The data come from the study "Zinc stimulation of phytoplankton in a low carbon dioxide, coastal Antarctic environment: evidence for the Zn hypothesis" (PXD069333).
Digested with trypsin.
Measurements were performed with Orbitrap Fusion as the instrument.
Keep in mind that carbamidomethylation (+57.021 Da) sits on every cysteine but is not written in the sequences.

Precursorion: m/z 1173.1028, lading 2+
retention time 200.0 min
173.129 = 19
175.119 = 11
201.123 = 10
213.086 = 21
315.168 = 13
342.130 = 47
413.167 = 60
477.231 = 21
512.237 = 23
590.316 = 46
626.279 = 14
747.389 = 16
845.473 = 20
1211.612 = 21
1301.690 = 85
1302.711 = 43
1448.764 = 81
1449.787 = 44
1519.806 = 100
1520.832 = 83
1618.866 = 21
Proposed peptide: SINPDEAVAFGATVQAAILSGADK
Assignment confidence: 90%
Mass error: -0.0 ppm | Explained intensity: 71% | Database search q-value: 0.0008 | Observed mass: 2344.191 Da
Peaks accounted for:
173.129 = 19 (a2)
175.119 = 11 (?)
201.123 = 10 (b2)
213.086 = 21 (PD internal)
315.168 = 13 (b3)
342.130 = 47 (PDE internal)
413.167 = 60 (PDEA internal)
477.231 = 21 (y5)
512.237 = 23 (PDEAV internal)
590.316 = 46 (y6)
626.279 = 14 (?)
747.389 = 16 (?)
845.473 = 20 (y9)
1211.612 = 21 (?)
1301.690 = 85 (y14)
1302.711 = 43 (?)
1448.764 = 81 (y15)
1449.787 = 44 (?)
1519.806 = 100 (y16)
1520.832 = 83 (?)
1618.866 = 21 (y17)